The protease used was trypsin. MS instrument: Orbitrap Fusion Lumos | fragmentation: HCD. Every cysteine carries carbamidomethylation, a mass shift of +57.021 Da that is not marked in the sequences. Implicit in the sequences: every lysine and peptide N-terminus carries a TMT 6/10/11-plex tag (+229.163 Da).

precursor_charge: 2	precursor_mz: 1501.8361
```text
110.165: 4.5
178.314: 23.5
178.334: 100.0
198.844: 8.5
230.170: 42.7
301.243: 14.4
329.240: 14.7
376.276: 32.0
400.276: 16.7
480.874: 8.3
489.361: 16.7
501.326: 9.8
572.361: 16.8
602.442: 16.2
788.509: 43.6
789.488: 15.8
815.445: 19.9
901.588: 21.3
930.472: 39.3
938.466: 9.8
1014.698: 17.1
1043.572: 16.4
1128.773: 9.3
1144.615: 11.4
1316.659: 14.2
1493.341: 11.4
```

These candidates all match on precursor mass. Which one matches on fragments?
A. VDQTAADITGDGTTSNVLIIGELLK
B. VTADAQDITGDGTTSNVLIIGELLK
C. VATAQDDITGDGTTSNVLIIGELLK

Candidate C. Series b and y, matched ions: 11 for A, 12 for B and 14 for C.

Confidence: 99%
Fragment annotation: 230.170 [tag ion]; 301.243 [a1]; 329.240 [b1]; 376.276 [y1]; 400.276 [b2]; 489.361 [y2]; 501.326 [b3]; 572.361 [b4]; 602.442 [y3]; 788.509 [y5]; 815.445 [b6]; 901.588 [y6]; 930.472 [b7]; 1043.572 [b8]; 1144.615 [b9]; 1316.659 [b11]; 1493.341 [p-NH3^2]